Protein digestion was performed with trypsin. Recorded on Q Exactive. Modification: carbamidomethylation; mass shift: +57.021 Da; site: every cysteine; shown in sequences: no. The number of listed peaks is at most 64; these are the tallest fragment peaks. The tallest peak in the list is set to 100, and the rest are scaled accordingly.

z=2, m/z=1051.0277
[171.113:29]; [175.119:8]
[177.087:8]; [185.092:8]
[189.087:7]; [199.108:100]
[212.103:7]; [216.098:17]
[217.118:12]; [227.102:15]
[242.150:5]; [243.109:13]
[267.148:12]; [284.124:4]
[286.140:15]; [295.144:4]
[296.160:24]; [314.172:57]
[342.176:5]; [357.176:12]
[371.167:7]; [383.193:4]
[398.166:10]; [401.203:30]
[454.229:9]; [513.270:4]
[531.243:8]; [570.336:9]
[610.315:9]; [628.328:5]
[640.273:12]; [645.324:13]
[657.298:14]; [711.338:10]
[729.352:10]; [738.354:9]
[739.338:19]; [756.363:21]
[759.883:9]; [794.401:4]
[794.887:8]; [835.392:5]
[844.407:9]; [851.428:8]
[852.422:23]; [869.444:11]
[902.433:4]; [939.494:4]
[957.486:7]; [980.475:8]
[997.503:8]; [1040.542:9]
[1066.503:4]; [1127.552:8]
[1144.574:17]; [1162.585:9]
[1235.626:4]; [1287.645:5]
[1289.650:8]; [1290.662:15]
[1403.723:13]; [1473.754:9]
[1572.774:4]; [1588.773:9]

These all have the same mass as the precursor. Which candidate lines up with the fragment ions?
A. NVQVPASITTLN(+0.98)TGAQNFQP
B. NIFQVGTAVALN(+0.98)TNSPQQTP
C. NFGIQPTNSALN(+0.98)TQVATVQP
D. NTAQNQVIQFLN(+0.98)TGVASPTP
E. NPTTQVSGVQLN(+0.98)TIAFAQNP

Candidate D: NTAQNQVIQFLN(+0.98)TGVASPTP.

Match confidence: very likely, 95%
What each peak is: int VA = 171.113, int SP = 185.092, y2-H2O = 199.108, b2 = 216.098, y2 = 217.118, int IQ = 242.150, int QN = 243.109, int SPT = 286.140, y3-H2O = 296.160, y3 = 314.172, int NQV = 342.176, int ASPT = 357.176, int QNQ = 371.167, y4-H2O = 383.193, b4-NH3 = 398.166, y4 = 401.203, y5-H2O = 454.229, y7-H2O = 610.315, y7 = 628.328, b6-NH3 = 640.273, b6 = 657.298, b7-H2O = 738.354, b7-NH3 = 739.338, b7 = 756.363, y9 = 844.407, b8-H2O = 851.428, b8-NH3 = 852.422, b8 = 869.444, y10 = 957.486, b9-NH3 = 980.475, b9 = 997.503, b10-NH3 = 1127.552, b10 = 1144.574, b13 = 1473.754